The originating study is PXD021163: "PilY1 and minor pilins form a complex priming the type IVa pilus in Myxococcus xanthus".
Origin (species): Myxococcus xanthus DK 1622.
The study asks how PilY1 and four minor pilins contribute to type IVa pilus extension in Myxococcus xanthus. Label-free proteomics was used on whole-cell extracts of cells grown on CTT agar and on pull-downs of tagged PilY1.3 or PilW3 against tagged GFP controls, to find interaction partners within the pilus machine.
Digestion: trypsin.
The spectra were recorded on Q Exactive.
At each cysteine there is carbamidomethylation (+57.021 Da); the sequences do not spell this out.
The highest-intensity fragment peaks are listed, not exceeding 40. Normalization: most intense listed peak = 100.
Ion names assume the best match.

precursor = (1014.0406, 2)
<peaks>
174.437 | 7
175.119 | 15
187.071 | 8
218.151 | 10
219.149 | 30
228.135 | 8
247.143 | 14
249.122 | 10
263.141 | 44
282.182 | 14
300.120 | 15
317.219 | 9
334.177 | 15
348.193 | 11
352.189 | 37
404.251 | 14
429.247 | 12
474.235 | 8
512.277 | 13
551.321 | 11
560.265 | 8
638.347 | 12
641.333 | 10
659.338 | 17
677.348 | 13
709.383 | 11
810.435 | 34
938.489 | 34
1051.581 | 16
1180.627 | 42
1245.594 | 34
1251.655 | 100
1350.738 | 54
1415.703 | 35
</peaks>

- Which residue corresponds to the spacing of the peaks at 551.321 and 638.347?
  With a residue mass of 87.032, serine (S) matches the gap of 87.026.

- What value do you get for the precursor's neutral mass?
  The neutral mass is 2026.067 Da, from (m/z − 1.00728) × 2.

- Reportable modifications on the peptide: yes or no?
  None.

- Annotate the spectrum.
  218.151 y2, 317.219 y3, 404.251 y4, 551.321 y5, 638.347 y6, 709.383 y7, 810.435 y8, 938.489 y9, 1051.581 y10, 1180.627 y11, 1251.655 y12, 1350.738 y13, 247.143 b2, 348.193 b3, 677.348 b6, 659.338 b6-H2O, 219.149 a2, 249.122 int(FT), 334.177 int(FSV)

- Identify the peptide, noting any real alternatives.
  VFTESLVAELQTASFSVAK
Est. probability: 0.99

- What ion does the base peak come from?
  Identity of m/z 1251.655: y12 - the last 12 residues (AELQTASFSVAK), charge 1+.

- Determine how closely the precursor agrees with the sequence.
  Referenced to the computed m/z of 1014.0384, the error is +2.2 ppm.

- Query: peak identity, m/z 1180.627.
  Peak m/z 1180.627 -> y11: the last 11 residues (ELQTASFSVAK), charge 1+.